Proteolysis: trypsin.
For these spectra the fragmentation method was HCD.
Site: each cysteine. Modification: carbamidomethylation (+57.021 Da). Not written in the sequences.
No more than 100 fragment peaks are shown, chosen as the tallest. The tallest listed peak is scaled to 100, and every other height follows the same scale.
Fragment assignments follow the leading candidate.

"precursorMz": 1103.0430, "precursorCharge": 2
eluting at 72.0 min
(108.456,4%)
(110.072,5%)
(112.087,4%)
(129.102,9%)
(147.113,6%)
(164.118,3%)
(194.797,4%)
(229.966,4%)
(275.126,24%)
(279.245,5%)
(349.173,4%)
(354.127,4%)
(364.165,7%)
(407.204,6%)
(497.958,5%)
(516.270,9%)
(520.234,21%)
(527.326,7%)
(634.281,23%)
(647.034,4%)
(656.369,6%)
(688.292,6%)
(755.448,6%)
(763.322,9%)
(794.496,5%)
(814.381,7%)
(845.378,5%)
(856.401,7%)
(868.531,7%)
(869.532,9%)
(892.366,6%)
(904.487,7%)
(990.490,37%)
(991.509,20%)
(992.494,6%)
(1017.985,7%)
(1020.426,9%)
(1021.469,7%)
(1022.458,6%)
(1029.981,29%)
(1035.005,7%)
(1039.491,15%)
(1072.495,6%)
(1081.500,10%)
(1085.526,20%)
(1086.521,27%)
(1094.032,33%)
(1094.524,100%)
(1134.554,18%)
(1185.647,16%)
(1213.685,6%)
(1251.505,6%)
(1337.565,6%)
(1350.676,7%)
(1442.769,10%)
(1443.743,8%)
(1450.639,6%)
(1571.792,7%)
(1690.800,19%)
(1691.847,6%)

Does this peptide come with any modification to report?
No, nothing to report.

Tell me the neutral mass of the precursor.
2204.071 Da, found by subtracting 1.00728 from the m/z and multiplying the difference by 2.

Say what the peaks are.
1094.52 -> precursor-17^2+, 1094.03 -> precursor-18^2+, 1029.98 -> b19^2+, 634.28 -> y6, 520.23 -> y5, 1185.65 -> b10, 1442.77 -> b13, 763.32 -> y7, 129.10 -> y1-18, 1020.43 -> y10, 868.53 -> b7, 1021.47 -> b19-17^2+, 1571.79 -> b14, 527.33 -> b4, 1450.64 -> y14, 656.37 -> b5, 147.11 -> y1, 892.37 -> y8, 1337.57 -> y13, 755.45 -> b6, 349.17 -> y3, 112.09 -> immonium R-17

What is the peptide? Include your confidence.
RKLEEVLSTEGAEENGNSDK
Probability: 90%

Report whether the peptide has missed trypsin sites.
2, C-terminal to R1 and K2.

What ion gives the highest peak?
m/z 1094.524 is precursor-17^2+: the whole peptide after loss of ammonia.

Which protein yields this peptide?
Protein phosphatase 1G (PPM1G, O15355), residues 520 to 539.

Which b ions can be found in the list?
b4, b5, b6, b7, b10, b13, b14 and b19.